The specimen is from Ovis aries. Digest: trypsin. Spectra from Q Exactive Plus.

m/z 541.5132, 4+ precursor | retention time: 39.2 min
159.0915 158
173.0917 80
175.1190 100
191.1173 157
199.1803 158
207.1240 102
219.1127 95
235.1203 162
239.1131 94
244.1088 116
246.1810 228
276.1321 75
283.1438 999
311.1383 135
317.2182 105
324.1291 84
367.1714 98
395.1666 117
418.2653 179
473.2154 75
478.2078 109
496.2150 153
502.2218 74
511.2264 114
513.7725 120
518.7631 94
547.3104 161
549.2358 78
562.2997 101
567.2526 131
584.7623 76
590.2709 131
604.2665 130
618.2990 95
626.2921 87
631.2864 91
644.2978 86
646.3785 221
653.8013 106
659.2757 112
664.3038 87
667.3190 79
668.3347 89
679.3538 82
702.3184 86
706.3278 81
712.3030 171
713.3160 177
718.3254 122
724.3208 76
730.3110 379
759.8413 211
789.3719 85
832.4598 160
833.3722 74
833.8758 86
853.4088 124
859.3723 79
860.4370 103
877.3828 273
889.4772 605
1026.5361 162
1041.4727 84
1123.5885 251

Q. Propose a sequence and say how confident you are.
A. YFAGEHTAYPHGWVETAVK
Reliability: 99%

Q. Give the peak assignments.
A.
159.0915 immonium W
173.0917 internal TA
191.1173 internal FA-CO
207.1240 internal PH-CO
219.1127 internal FA
235.1203 internal PH
239.1131 internal HT
244.1088 internal GW
246.1810 y2
276.1321 internal FAG
283.1438 a2
311.1383 b2
317.2182 y3
324.1291 internal GEH
395.1666 internal AGEH
418.2653 y4
473.2154 internal HTAY
513.7725 y9(2+)
547.3104 y5
562.2997 y10(2+)
618.2990 y17(3+)
646.3785 y6
667.3190 y18(3+)
679.3538 y12(2+)
706.3278 internal PHGWVE
832.4598 y7
859.3723 b8-H2O
877.3828 b8
889.4772 y8
1026.5361 y9
1123.5885 y10